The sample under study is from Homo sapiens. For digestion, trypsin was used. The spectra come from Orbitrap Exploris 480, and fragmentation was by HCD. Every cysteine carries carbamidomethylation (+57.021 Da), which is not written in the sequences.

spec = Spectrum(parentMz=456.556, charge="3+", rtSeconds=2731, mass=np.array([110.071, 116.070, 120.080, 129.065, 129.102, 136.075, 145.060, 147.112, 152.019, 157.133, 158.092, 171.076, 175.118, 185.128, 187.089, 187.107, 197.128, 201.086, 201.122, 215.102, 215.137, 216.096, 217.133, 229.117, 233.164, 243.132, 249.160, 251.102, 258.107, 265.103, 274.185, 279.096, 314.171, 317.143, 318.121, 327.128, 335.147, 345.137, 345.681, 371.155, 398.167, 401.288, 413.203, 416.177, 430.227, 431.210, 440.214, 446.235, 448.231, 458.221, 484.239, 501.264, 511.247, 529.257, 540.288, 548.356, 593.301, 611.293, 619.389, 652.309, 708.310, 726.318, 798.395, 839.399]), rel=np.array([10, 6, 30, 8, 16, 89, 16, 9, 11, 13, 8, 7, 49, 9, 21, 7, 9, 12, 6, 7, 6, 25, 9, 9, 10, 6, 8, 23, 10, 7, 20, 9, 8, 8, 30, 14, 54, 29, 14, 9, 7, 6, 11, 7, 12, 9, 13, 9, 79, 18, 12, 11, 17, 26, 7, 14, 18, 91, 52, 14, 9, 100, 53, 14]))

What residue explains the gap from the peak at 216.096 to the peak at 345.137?
The residue mass of glutamate (E) is 129.043, which matches the gap of 129.041.

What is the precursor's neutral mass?
A neutral mass of 1366.646 Da follows from (m/z − 1.00728) × 3.

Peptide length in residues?
Length: 12 residues.

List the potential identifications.
SGAELALDYLCR (high, 99%)

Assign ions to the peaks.
y1 = 175.118, y2 = 335.147, y3 = 448.231, y4 = 611.293, y5 = 726.318, y6 = 839.399, b2 = 145.060, b3 = 216.096, b4 = 345.137, b5 = 458.221, b6 = 529.257, y1-NH3 = 158.092, y2-NH3 = 318.121, y5-H2O = 708.310, b4-H2O = 327.128, b5-H2O = 440.214, b6-H2O = 511.247, a4 = 317.143, a5 = 430.227, a6 = 501.264, internal-GA = 129.065, internal-LA-CO = 157.133, internal-LA = 185.128, internal-AE = 201.086, internal-LD-CO = 201.122, internal-EL-CO = 215.137, internal-LD = 229.117, internal-EL = 243.132, internal-DY-CO = 251.102, internal-GAE = 258.107, internal-DY = 279.096, internal-AEL = 314.171, Y immonium = 136.075